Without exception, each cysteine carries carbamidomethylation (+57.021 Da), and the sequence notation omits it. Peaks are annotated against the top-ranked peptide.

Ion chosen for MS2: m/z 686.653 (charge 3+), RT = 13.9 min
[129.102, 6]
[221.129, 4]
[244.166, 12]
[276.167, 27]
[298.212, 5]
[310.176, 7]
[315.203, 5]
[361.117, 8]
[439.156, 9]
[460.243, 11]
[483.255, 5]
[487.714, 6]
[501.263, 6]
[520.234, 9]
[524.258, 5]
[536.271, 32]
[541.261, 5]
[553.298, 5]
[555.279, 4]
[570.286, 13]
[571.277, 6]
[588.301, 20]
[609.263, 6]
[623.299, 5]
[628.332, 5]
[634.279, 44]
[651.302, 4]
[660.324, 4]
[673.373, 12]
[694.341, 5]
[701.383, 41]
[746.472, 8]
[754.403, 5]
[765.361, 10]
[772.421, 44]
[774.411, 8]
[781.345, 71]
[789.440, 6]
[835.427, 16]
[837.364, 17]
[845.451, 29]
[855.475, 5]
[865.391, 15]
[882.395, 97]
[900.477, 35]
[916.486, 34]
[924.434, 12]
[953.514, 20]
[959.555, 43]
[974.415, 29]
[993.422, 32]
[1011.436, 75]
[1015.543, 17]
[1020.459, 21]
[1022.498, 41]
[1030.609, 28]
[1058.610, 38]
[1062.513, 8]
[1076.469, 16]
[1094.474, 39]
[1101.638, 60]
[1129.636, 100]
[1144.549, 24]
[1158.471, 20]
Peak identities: 276.167 = y2 +TR, 520.234 = y4 +ED, 634.279 = y5 +N, 781.345 = y6 +F, 882.395 = y7 +T, 1011.436 = y8 +E, 1158.471 = y9 +M(ox), 501.263 = b5, 588.301 = b6 +S, 701.383 = b7 +L, 772.421 = b8 +A, 900.477 = b9 +Q, 524.258 = b10²⁺ +M(ox), 993.422 = y8-H2O, 1094.474 = y9-CH4SO, 483.255 = b5-H2O, 570.286 = b6-H2O, 571.277 = b6-NH3, 754.403 = b8-H2O
First choice: KATEASLAQM(ox)ETFNEDTR
Assignment confidence: very high, 99%
Calculated mass: 2056.9371 Da
Bonds covered: 11 of 17
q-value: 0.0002
Observed mass: 2056.937 Da
Order not shown by the fragments: K1-A5, E15-D16, T17-R18

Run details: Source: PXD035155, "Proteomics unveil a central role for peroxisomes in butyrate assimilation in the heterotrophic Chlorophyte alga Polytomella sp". This one is from Polytomella sp. SAG 198.80. Protease used: trypsin. The measurements were made on Q Exactive HF.